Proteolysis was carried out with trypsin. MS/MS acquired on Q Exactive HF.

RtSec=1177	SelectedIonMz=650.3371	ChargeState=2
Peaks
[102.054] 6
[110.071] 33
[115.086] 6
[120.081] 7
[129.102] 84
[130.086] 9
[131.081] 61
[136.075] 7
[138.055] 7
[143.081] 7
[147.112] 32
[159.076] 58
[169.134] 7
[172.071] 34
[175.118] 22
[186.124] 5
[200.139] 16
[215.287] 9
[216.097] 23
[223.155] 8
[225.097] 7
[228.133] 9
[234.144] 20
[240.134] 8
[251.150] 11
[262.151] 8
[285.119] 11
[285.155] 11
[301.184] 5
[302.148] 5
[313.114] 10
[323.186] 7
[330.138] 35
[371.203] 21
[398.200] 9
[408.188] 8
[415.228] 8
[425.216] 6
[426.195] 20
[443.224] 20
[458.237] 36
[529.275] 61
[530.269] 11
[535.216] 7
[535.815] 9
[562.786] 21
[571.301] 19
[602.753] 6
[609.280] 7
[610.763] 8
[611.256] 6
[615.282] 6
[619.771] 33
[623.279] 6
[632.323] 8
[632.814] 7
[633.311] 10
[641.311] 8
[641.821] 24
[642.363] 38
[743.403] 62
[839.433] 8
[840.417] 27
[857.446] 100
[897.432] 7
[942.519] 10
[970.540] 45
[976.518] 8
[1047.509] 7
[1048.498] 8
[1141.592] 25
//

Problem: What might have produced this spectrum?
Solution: SAGNLNTIASHSK (almost certain)

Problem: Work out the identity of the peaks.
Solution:
147.112  y1
234.144  y2
371.203  y3
458.237  y4
529.275  y5
743.403  y7
857.446  y8
1141.592  y11
571.301  y11++
159.076  b2
216.097  b3
330.138  b4
443.224  b5
129.102  y1-H2O
130.086  y1-NH3
839.433  y8-H2O
840.417  y8-NH3
562.786  y11-NH3++
313.114  b4-NH3
425.216  b5-H2O
426.195  b5-NH3
131.081  a2
302.148  a4
415.228  a5
641.821  parent-NH3++
172.071  internal GN
200.139  internal NL-CO
225.097  internal SH
228.133  internal NL
285.155  internal GNL
110.071  Imm-H

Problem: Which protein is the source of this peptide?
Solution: Uncharacterized protein (100120194, A0A7M7G4G9), residues 76 to 88.

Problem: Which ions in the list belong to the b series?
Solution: b2, b3, b4 and b5.

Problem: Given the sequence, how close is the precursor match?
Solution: Calculation gives m/z 650.3362, hence an error of +1.4 ppm.